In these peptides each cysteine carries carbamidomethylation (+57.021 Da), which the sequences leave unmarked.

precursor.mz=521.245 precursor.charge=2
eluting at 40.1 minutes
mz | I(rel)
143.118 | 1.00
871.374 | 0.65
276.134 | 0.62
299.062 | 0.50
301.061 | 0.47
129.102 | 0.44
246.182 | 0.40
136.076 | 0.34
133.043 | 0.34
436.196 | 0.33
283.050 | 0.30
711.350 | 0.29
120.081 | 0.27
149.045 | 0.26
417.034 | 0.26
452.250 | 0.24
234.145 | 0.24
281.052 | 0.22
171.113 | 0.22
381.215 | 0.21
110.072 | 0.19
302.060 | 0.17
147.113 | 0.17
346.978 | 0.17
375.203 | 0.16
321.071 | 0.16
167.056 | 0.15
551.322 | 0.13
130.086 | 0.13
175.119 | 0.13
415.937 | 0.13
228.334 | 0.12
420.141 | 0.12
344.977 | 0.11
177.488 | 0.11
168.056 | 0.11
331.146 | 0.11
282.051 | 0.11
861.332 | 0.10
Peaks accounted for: 143.118 -> a2, 871.374 -> y7, 129.102 -> y1-H2O, 133.043 -> imm(C(cam)), 436.196 -> y7(2+), 711.350 -> y6, 120.081 -> imm(F), 452.250 -> y4, 234.145 -> y2, 171.113 -> b2, 381.215 -> y3, 147.113 -> y1, 551.322 -> y5, 130.086 -> y1-NH3, 420.141 -> int. VCC, 331.146 -> b3
Putative peptide: AVCCVAFSK 99%
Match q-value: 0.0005
From protein: Echinoderm microtubule-associated protein-like 2 (Eml2, Q7TNG5)
Organism: Mus musculus
Neutral mass: 1040.475 Da

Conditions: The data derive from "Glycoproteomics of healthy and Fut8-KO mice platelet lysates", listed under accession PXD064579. Species sampled: Mus musculus. Recorded for this sample: material: platelet lysate; extract: HILIC glycopeptide enrichment of tryptic peptides. Proteolysis: trypsin. Data were collected with HCD fragmentation on Orbitrap Exploris 480.